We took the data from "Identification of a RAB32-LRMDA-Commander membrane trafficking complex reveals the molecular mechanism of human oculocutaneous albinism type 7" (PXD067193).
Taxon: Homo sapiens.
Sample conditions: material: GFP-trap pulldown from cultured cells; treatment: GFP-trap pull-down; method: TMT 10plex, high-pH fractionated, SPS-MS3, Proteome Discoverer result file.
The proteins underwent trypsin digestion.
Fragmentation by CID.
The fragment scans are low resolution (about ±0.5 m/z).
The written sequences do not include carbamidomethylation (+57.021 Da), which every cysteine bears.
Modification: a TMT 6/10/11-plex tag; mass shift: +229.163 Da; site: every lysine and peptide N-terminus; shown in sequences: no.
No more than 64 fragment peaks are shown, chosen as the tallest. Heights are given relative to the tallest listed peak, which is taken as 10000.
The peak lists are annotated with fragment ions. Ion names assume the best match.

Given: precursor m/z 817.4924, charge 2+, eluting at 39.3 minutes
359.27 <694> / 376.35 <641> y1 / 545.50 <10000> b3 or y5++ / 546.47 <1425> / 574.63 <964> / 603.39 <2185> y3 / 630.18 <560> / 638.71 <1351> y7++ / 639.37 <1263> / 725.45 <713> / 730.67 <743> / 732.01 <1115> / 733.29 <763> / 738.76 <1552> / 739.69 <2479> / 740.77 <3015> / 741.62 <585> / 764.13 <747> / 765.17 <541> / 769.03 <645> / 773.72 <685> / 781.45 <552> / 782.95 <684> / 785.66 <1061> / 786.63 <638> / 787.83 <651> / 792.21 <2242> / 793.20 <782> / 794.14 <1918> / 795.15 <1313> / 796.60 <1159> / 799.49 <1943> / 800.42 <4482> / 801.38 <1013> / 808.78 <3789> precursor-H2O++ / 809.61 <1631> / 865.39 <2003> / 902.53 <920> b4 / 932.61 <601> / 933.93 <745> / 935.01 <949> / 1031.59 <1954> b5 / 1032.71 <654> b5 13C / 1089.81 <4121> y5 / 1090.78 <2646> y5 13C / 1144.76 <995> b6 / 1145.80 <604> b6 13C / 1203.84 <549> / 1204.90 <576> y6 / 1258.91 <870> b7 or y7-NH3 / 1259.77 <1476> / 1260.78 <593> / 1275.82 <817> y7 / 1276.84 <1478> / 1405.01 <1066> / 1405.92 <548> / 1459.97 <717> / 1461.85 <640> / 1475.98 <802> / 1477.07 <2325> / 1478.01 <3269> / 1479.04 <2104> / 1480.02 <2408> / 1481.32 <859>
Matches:
- EADKEINK (0.99)
Modifications: only the fixed ones
Formula: C63[13C]12H127N14[15N]3O22
Theoretical neutral mass: 1632.9655 Da
Intensity explained: 34%
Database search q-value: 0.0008
Source protein: Protein PBDC1 (PBDC1, Q9BVG4)
Residues whose order the peaks leave open: none